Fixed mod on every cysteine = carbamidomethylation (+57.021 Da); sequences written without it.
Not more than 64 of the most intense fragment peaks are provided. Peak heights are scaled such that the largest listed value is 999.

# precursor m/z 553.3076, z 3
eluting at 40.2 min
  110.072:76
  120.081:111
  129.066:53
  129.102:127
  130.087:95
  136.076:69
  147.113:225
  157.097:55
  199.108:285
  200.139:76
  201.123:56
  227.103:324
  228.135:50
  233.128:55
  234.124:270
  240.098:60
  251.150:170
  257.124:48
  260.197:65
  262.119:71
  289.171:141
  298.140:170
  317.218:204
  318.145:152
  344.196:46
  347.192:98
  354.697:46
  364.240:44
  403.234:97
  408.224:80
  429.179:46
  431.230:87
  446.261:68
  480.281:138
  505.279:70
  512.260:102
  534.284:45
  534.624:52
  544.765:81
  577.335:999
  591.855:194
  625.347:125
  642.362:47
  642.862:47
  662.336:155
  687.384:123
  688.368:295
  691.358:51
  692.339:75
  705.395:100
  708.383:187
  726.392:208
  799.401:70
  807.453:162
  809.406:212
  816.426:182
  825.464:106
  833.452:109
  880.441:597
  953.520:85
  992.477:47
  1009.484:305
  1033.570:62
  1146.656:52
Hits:
  NFLHLTVQQPYGLK (99%)
Error: +1.3 ppm
Marked peaks:
- y(5), 577.335
- y(6)-NH3, 688.368
- a(2), 234.124
- y(1), 147.113
- b(6), 726.392
- y(3), 317.218
- b(6)-H2O, 708.383
- y(7)-NH3, 816.426
- internal LH, 251.150
- b(7)-H2O, 807.453
- internal PYG, 318.145
- y(5)²⁺, 289.171
- y(4), 480.281
- y(1)-H2O, 129.102
- b(5), 625.347
- immonium F, 120.081
- y(7), 833.452
- b(7), 825.464
- b(4), 512.260
- y(6), 705.395
- y(1)-NH3, 130.087
- internal PYGL, 431.230
- b(8), 953.520
- immonium H, 110.072
- internal VQ-CO, 200.139
- b(2), 262.119
- immonium Y, 136.076
- y(2), 260.197
- y(9), 1033.570
- internal TV, 201.123
- y(10), 1146.656
- internal VQ, 228.135
- internal QQ, 257.124
- y(11)²⁺, 642.362
- y(11)²⁺ M+1, 642.862
- b(6)-H2O²⁺, 354.697

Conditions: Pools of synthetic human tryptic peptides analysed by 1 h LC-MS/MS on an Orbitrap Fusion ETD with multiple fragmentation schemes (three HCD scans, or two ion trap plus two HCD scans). Sample conditions: run type: standard. Fragmentation = HCD. No biological sample was used; the peptides were synthesised.